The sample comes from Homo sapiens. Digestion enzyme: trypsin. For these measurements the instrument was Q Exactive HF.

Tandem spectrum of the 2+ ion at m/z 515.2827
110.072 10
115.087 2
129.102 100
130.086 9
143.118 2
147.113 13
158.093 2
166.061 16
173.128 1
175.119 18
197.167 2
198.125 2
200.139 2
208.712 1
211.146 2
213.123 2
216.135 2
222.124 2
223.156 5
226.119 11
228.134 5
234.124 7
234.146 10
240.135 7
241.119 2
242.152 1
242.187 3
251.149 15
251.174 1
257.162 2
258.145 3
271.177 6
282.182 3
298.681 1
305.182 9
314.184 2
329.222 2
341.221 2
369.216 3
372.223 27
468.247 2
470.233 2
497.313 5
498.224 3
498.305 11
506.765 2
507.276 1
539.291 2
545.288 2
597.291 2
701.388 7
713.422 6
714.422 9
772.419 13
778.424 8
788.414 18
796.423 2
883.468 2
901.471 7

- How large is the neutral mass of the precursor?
  1028.551 Da, from (m/z − 1.00728) × 2.

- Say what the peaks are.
  y1 +K (147.113), y2 +S (234.146), y3 +A (305.182), y7 (701.388), y8 +A (772.419), y9 +E (901.471), b2 +KE (258.145), b8 (796.423), b9 +S (883.468), y1-H2O (129.102), y1-NH3 (130.086), y2-H2O (216.135), y5-H2O (497.313), b2-H2O (240.135), b2-NH3 (241.119), b5-NH3 (498.224), b8-H2O (778.424), prec-NH3++ (506.765), internal-PLA (282.182), internal-PLAS (369.216)

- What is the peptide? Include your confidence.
  KEAADPLASK
Probability: 99%

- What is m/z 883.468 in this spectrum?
  Ion b9 is the peak at m/z 883.468: the first 9 residues (KEAADPLAS), charge 1+.

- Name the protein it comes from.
  Coatomer subunit beta (COPB1, P53618), residues 703 to 712.

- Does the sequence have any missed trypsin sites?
  No cut occurred after K1, so the count is 1.